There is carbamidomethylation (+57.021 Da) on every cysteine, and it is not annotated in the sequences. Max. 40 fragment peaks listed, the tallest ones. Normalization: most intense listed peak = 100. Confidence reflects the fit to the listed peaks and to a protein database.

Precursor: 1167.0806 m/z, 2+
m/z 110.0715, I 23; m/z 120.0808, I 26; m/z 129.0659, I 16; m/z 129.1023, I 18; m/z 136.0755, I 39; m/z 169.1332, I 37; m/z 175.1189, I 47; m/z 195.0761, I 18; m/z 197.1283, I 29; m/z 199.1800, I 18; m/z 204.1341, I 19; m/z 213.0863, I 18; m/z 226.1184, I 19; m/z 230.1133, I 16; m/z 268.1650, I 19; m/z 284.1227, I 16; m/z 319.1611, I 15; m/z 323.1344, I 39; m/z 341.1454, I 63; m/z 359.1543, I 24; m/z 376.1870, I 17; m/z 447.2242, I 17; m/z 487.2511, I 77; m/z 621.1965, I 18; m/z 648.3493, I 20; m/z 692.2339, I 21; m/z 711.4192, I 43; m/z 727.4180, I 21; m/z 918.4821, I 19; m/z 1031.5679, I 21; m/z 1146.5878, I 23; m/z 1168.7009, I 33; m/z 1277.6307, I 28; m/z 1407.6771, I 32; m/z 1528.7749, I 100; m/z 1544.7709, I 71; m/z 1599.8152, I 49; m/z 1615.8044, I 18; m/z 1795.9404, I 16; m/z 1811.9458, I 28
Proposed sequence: ILQQTDN[+0.9840]LEMDLNGVMTLQR
ID confidence: about even, 45%
Not ruled out: ILQQTDNLEMDLNGVMTLQR at M+1 [less likely, 15%]; ILQQ[+0.9840]TDNLEMDLNGVMTLQR [less likely, 5%]
Ion assignments, taking the likeliest candidate:
m/z 110.0715, I 23, ion ?; m/z 120.0808, I 26, ion ?; m/z 129.0659, I 16, ion ?; m/z 129.1023, I 18, ion ?; m/z 136.0755, I 39, ion ?; m/z 169.1332, I 37, ion ?; m/z 175.1189, I 47, ion y1; m/z 195.0761, I 18, ion ?; m/z 197.1283, I 29, ion ?; m/z 199.1800, I 18, ion a2; m/z 204.1341, I 19, ion ?; m/z 213.0863, I 18, ion ?; m/z 226.1184, I 19, ion ?; m/z 230.1133, I 16, ion ?; m/z 268.1650, I 19, ion ?; m/z 284.1227, I 16, ion ?; m/z 319.1611, I 15, ion ?; m/z 323.1344, I 39, ion ?; m/z 341.1454, I 63, ion ?; m/z 359.1543, I 24, ion ?; m/z 376.1870, I 17, ion ?; m/z 447.2242, I 17, ion ?; m/z 487.2511, I 77, ion ?; m/z 621.1965, I 18, ion ?; m/z 648.3493, I 20, ion y5; m/z 692.2339, I 21, ion ?; m/z 711.4192, I 43, ion ?; m/z 727.4180, I 21, ion ?; m/z 918.4821, I 19, ion y8; m/z 1031.5679, I 21, ion y9; m/z 1146.5878, I 23, ion y10; m/z 1168.7009, I 33, ion ?; m/z 1277.6307, I 28, ion y11; m/z 1407.6771, I 32, ion ?; m/z 1528.7749, I 100, ion ?; m/z 1544.7709, I 71, ion ?; m/z 1599.8152, I 49, ion ?; m/z 1615.8044, I 18, ion ?; m/z 1795.9404, I 16, ion ?; m/z 1811.9458, I 28, ion ?

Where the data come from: Species in the dataset: Spodoptera frugiperda and Trichoplusia ni. Experimental condition: strain: Sf21; material: cells; extract: tryptic peptides, high pH reversed-phase prefractionated; method: MaxQuant Andromeda peak list, HCD FTMS. The peptides result from digestion with trypsin. Fragment peaks have been charge-reduced to 1+ wherever their charge could be determined.